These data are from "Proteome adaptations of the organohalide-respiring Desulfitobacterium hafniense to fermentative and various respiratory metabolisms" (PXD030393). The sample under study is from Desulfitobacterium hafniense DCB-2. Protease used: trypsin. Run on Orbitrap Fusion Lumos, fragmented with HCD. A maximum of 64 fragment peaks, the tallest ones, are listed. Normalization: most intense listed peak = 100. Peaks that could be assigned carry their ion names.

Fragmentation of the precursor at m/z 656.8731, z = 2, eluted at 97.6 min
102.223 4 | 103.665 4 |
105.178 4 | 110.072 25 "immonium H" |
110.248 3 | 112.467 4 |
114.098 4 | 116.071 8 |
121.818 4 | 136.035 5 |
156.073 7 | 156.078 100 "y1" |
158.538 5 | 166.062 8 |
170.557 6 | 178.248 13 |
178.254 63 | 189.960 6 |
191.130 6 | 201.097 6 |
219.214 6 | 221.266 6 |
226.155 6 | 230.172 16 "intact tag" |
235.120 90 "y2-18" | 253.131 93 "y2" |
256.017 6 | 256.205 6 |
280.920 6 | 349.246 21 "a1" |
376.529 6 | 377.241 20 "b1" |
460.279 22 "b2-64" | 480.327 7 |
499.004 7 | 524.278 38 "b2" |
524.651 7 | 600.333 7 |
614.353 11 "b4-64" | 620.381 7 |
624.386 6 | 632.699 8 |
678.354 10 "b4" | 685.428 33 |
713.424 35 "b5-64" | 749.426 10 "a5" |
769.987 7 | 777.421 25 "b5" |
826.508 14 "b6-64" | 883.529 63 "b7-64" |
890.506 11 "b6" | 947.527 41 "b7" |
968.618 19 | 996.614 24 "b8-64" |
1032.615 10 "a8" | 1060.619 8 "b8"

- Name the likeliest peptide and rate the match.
  [TMT6plex]-FM[Oxidation]PGVIGLPH
Est. probability: 99%
Alternative assignments: none found

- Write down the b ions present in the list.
  b1, b2, b4, b5, b6, b7 and b8.

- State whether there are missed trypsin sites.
  None.